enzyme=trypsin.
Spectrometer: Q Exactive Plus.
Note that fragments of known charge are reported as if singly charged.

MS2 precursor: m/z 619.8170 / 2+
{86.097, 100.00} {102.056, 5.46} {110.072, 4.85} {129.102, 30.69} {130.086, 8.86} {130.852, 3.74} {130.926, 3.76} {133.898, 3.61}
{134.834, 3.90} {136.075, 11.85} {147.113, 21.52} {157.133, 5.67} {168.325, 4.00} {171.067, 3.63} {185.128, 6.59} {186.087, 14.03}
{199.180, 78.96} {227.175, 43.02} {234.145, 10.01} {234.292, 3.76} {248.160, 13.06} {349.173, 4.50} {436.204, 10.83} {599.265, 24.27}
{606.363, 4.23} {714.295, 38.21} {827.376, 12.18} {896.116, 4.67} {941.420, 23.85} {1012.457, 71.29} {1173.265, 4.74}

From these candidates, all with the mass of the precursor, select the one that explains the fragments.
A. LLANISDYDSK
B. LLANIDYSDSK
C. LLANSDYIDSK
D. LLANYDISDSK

Result: B, LLANIDYSDSK. Matched b and y ions stand at 8 for A, 10 for B, 7 for C and 8 for D.

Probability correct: 99%
Marked peaks:
147.113	y1
234.145	y2
349.173	y3
436.204	y4
599.265	y5
714.295	y6
827.376	y7
941.420	y8
1012.457	y9
227.175	b2
129.102	y1-H2O
130.086	y1-NH3
199.180	a2
157.133	internal LA-CO
185.128	internal LA
186.087	internal AN
86.097	imm L/I
136.075	imm Y